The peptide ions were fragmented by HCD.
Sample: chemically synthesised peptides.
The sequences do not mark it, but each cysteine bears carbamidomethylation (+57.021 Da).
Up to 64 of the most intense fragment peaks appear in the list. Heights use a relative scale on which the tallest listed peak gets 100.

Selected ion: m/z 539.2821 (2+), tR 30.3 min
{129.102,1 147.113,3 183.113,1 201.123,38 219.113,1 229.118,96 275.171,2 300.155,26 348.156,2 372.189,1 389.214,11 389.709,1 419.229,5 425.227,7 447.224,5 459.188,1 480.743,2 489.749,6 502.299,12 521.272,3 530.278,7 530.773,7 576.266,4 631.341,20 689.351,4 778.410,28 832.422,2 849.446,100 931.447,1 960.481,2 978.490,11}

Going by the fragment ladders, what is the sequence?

Neutral mass 1076.550 Da (precursor m/z 539.2821, 2+).

With water plus a proton (19.018) as the starting point, the y ladder from the C-terminus reads:
y1 147.113: +128.095 = K
y2 275.171: +128.058 = Q
y3 389.214: +114.043 = N
y4 502.299: +113.085 = L/I
y5 631.341: +129.042 = E
y6 778.410: +147.069 = F
y7 849.446: +71.036 = A
y8 978.490: +129.044 = E
Spacing between the final y ion and MH+: 99.07 = V

For the b series, read from the N-terminus and start from a proton (1.007):
b2 229.118: +228.111 = a gap that fits D + L/I, or E + V, or M + P (order open)
b3 300.155: +71.037 = A
b4 447.224: +147.069 = F
b5 576.266: +129.042 = E
b6 689.351: +113.085 = L/I
b8 931.447: +242.096 = a gap that fits N + Q (order open)
From the end of the b ladder to the whole peptide (MH+, less water): 128.10 = K

We match the spectrum to VEAFELNQK, calculated mass 1076.550 Da. Caveat: nothing in these steps tells L from I.

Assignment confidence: firm, 99%
Matched peaks: y7 at 849.446; b2 at 229.118; a2 at 201.123; y6 at 778.410; b3 at 300.155; y5 at 631.341; y4 at 502.299; y3 at 389.214; y8 at 978.490; p-NH3^2+ at 530.773; y7^2+ at 425.227; p-H2O^2+ at 530.278; y8^2+ at 489.749; b4 at 447.224; a4 at 419.229; b6 at 689.351; b5 at 576.266; y1 at 147.113; y2 at 275.171; int. EAF at 348.156; y8-H2O at 960.481; y7-NH3 at 832.422; y8-H2O^2+ at 480.743; int. AF at 219.113; y6^2+ at 389.709; y3-NH3 at 372.189; b8 at 931.447; y1-H2O at 129.102